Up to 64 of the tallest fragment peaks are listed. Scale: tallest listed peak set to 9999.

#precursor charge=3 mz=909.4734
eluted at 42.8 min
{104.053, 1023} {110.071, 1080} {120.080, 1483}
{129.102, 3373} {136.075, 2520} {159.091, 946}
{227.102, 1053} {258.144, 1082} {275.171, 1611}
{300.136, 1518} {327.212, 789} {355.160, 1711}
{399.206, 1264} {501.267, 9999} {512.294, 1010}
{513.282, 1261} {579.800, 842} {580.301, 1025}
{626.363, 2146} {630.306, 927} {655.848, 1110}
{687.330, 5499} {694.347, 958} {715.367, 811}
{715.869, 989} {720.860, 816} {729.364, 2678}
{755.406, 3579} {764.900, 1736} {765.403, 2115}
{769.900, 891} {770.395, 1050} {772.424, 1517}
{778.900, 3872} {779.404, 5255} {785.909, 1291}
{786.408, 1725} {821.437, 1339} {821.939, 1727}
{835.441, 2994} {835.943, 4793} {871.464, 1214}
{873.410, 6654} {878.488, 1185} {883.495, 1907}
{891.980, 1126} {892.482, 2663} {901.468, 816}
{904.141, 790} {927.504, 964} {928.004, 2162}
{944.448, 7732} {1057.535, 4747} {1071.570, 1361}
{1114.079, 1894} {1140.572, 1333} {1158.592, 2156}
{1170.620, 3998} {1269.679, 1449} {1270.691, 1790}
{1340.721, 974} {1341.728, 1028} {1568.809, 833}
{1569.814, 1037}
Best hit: VARGELEKGMSPMAVLLAWGEPEQK 0.99
PTMs: none | Molecular formula: C120H196N32O36S2 | Calculated monoisotopic mass: 2725.3931 Da | Error: +1.9 ppm | Explained intensity: 77%
Assigned peaks: y4 = 501.267; y8 = 944.448; y7 = 873.410; y6 = 687.330; b15++ M+1 = 779.404; b16++ M+1 = 835.943; y9 = 1057.535; y10 = 1170.620; b15++ = 778.900; b7 = 755.406; y1-H2O = 129.102; b16++ = 835.441; b14++ = 729.364; b11 = 1158.592; b6 = 626.363; b8 = 883.495; y11 M+1 = 1270.691; int(PEQ) = 355.160; y2 = 275.171; int(PMA) = 300.136; y11 = 1269.679; b10 = 1071.570; b11-H2O = 1140.572; int(PMAV) = 399.206; b5 = 513.282; b17++ = 891.980; y2-NH3 = 258.144; int(EP) = 227.102; b15-NH3++ = 770.395; y14 M+1 = 1569.814; y12 M+1 = 1341.728; b11++ M+1 = 580.301; M immonium = 104.053; int(PMAVL) = 512.294; y12 = 1340.721; b18++ = 927.504; W immonium = 159.091; y5 = 630.306; b15-H2O++ = 769.900; b11++ = 579.800; y14 = 1568.809; b14-NH3++ = 720.860; b3 = 327.212

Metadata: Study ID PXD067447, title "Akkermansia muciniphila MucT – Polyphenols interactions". Source species: Akkermansia muciniphila ATCC BAA-835. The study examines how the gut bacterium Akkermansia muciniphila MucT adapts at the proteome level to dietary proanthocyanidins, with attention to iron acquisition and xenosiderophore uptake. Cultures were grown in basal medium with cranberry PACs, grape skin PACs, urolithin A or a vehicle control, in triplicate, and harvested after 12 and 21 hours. Conditions of this sample: strain: MucT (ATCC BAA-835); material: cells; medium: basal medium; treatment: vehicle control; time: 21 h. Enzyme: trypsin. Fragmentation: HCD; instrument: Orbitrap Exploris 480.